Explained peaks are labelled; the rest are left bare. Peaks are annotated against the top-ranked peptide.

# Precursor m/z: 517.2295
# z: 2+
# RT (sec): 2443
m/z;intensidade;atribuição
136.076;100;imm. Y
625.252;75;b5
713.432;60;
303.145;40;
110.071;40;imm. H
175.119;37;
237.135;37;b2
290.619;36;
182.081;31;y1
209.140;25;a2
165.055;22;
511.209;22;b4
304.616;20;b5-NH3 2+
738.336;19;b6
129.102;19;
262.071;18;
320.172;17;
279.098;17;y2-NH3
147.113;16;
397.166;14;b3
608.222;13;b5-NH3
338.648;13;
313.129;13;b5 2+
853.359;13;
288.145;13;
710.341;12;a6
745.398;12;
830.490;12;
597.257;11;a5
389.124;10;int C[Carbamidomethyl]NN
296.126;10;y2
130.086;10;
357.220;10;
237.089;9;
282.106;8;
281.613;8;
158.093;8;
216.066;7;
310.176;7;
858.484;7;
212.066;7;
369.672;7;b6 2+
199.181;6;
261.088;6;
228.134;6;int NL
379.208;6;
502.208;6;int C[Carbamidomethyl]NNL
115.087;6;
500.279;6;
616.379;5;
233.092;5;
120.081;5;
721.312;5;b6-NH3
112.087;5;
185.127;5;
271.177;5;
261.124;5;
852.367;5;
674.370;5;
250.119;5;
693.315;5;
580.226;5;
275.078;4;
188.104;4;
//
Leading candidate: HVC[Carbamidomethyl]NNLNY
Certainty: 0.99
Next best: none
Mods: carbamidomethylation on C3
Elemental formula: C43H64N14O14S
Monoisotopic mass: 1032.4447 Da
Precursor mass error: -0.3 ppm
Intensity explained: 49%
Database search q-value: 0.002
Source protein: Egg-specific protein (693022, Q17219)
Protein positions: 413-420
Neutral mass: 1032.444 Da
Cleavage: one end was not made by the enzyme
Residues the ladder does not order: H1-V2

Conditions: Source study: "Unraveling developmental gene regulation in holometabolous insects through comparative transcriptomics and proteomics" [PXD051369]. The analysed material came from Bombyx mori. Conditions of this sample: material: whole animal; time: egg, freshly laid (white); stage: egg. Enzymatic digestion was performed using trypsin. Instrument used: Orbitrap Exploris 480. Fragmentation used: HCD.